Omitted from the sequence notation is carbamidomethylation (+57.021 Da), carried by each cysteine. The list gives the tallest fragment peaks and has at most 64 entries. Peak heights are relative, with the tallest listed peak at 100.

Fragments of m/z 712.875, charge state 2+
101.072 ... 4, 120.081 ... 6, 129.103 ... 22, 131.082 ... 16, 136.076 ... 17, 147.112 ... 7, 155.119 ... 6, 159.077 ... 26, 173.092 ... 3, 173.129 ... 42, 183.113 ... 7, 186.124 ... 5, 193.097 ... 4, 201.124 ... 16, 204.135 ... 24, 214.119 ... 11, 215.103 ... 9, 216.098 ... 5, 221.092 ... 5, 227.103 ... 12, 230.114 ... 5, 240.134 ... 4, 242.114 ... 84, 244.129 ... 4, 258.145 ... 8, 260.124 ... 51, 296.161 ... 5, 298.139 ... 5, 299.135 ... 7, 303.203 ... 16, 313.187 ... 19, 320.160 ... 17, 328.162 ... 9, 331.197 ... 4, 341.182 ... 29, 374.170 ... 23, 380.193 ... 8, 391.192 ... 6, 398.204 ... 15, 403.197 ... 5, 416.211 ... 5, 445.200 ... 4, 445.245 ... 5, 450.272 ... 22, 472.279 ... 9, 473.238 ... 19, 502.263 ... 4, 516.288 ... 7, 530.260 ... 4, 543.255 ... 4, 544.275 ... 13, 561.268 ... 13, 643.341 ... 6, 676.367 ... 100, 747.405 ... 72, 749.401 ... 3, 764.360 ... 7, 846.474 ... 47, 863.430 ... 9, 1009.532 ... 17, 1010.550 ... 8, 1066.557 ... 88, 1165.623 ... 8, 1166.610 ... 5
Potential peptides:
- SATVGYVAPEFVGK | 0.99
Modifications: none
Chemical formula: C66H101N15O20
Calculated monoisotopic mass: 1423.7347 Da
Matched intensity: 82%
Bonds covered: 11 of 13
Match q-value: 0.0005
Stretches of unproven order: S1-A2, P9-E10
Explained peaks: immonium F (120.081); y1-H2O (129.103); a2 (131.082); immonium Y (136.076); y1 (147.112); b2 (159.077); internal AT (173.092); internal TV-CO (173.129); internal TV-H2O (183.113); y2-H2O (186.124); internal GY-CO (193.097); internal TV (201.124); y2 (204.135); internal GY (221.092); internal PE (227.103); internal TVG-H2O (240.134); b3-H2O (242.114); internal TVG (258.145); b3 (260.124); internal APE (298.139); y3 (303.203); internal VGY (320.160); b4-H2O (341.182); internal PEF (374.170); b5-H2O (398.204); b5 (416.211); y4 (450.272); internal PEFV (473.238); internal PEFVG (530.260); b6-H2O (561.268); y6 (676.367); y7 (747.405); y8 (846.474); y9 (1009.532); y10 (1066.557); y11 (1165.623)

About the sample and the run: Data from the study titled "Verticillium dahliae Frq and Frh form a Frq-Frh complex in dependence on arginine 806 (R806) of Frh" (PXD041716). The sample under study is from Verticillium dahliae JR2. Recorded for this sample: strain: JR2; material: mycelium; medium: simulated xylem medium; time: 2 days; extract: GFP pull-down eluate. The sample was digested using trypsin. Measurements were performed with Q Exactive HF as the instrument. Charge deconvolution was applied to those fragments whose charge was readable.